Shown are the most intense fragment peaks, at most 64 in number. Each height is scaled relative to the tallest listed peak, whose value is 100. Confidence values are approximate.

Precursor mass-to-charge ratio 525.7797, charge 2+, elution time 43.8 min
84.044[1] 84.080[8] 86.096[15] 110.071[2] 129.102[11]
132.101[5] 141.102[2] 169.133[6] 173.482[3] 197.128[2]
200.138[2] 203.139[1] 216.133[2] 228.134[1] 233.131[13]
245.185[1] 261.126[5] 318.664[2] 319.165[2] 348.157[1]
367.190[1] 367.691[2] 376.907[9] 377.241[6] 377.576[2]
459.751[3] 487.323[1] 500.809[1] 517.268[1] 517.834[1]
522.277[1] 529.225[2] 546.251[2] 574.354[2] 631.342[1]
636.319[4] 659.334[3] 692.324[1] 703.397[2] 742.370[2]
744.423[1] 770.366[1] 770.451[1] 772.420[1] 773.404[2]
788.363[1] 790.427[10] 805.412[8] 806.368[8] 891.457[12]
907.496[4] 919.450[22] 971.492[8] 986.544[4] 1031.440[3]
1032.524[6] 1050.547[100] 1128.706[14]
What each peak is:
m/z 1050.547: precursor
m/z 919.450: b8
m/z 86.096: L/I immonium
m/z 233.131: a2
m/z 891.457: a8
m/z 790.427: y7
m/z 84.080: K-NH3 immonium
m/z 806.368: b7
m/z 261.126: b2
m/z 132.101: y1
m/z 703.397: y6
m/z 574.354: y5
m/z 197.128: b2-CH4SO
m/z 742.370: b7-CH4SO
m/z 773.404: y7-NH3
m/z 348.157: b3
m/z 788.363: b7-H2O
m/z 517.268: precursor-NH3++
m/z 692.324: b6
m/z 772.420: y7-H2O
m/z 245.185: y2
m/z 487.323: y4
m/z 84.044: E-H2O immonium
Plausible peptides:
- M[+15.9949]LSESKNIL - firm
Mods: oxidation on M1
Formula: C44H79N11O16S
Precursor error: +2.0 ppm
Share of listed intensity explained: 64%
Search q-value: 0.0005
From protein: ASNSD1 upstream open reading frame protein (ASDURF, L0R819)
Taxon: Homo sapiens
Measured neutral mass: 1049.545 Da

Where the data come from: Sample: Homo sapiens. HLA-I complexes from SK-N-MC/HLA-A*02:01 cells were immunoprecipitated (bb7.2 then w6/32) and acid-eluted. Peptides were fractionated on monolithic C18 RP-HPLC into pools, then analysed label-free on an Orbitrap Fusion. Digestion protocol: none (no protease). Instrument used: Orbitrap Fusion.